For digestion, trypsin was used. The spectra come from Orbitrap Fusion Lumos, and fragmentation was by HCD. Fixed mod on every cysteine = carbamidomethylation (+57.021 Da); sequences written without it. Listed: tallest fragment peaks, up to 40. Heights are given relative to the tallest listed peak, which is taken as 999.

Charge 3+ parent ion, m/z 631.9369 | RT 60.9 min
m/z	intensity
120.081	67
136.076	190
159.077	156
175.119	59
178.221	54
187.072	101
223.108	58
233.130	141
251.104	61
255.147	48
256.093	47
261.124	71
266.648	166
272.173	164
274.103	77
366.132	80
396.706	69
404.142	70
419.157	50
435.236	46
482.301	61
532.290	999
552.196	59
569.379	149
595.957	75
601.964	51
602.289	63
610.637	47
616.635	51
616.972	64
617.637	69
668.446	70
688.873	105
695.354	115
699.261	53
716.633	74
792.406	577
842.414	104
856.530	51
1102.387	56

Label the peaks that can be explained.
120.081 immonium F
136.076 immonium Y
159.077 a2
175.119 y1
187.072 b2
223.108 internal SY-CO
233.130 internal PY-CO
251.104 internal SY
255.147 y2-NH3
256.093 b3-H2O
261.124 internal PY
266.648 y4 2+
272.173 y2
274.103 b3
366.132 internal SYD
396.706 y6 2+
404.142 internal SSND
419.157 b4-H2O
435.236 y3
532.290 y4
552.196 b5
695.354 y5
699.261 b6
792.406 y6

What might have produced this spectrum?
1) DASYDFSSNDPYPYPR: 0.99

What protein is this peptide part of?
Neuroendocrine convertase 2 (Pcsk2, P21661), residues 183 to 198.